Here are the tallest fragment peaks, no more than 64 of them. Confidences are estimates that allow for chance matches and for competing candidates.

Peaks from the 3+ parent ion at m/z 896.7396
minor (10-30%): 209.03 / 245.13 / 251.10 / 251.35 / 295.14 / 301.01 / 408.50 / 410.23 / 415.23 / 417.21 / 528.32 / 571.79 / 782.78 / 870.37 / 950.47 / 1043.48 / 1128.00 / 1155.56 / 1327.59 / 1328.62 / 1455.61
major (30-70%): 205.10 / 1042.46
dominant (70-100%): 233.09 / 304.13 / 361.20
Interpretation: TMALMGQMAMTGHTAITAAGEHDWR, good
Modified residues: none | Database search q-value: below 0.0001 | Protein match: Gamma-glutamyl phosphate reductase (proA, A0A0K2GAX5) | Residues: 306-330 | Residues the ladder does not order: T1-M2, M5-A15, T17-A18, A19-D23, W24-R25
What each peak is:
205.10 → a2
233.09 → b2
245.13 → internal LM
304.13 → b3
361.20 → y2
417.21 → b4
870.37 → y7
1042.46 → y9
1128.00 → y21-17^2+
1155.56 → y10

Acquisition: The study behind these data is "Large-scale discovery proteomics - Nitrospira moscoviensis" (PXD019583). Source species: Nitrospira moscoviensis. Sample conditions: run type: fraction series; strain: M-1; genome: NZ_CP011801.1; material: cells; medium: NOB mineral salts medium with nitrite; setting: membrane bioreactor, steady state; extract: soluble protein fraction, high pH reversed-phase fractionated; fraction: high pH fraction 8. Digested with trypsin. Data were collected on Q Exactive.